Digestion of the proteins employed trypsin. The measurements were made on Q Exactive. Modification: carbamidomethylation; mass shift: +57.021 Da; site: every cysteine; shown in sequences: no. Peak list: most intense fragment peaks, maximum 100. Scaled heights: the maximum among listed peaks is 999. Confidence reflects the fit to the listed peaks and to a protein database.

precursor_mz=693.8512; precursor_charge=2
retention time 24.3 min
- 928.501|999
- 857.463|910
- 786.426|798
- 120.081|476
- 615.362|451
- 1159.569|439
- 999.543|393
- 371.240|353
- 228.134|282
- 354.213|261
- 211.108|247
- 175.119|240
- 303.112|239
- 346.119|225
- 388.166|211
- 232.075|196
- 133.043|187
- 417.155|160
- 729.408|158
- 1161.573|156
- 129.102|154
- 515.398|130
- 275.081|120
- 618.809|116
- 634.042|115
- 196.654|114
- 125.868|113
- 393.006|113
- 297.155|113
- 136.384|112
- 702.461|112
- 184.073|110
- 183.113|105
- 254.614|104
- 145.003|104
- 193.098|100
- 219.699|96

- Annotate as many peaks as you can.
  120.081 Imm-F
133.043 Imm-C(cam)
175.119 y1
211.108 b2-NH3
228.134 b2
232.075 int(CA)
275.081 int(NC)
303.112 int(CAA)
346.119 int(NCA)
354.213 y3-NH3
371.240 y3
388.166 b3
417.155 int(NCAA)
615.362 y5
729.408 y6
786.426 y7
857.463 y8
928.501 y9
999.543 y10
1159.569 y11

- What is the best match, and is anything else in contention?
  INCAAAGNPFPVR [very high, 99%]

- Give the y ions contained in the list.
  y1, y3, y5, y6, y7, y8, y9, y10 and y11.

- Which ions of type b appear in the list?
  b2 and b3.

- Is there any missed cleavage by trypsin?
  None present.

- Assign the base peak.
  The peak at m/z 928.501 is the ion y9, which here means the last 9 residues (AAGNPFPVR), charge 1+.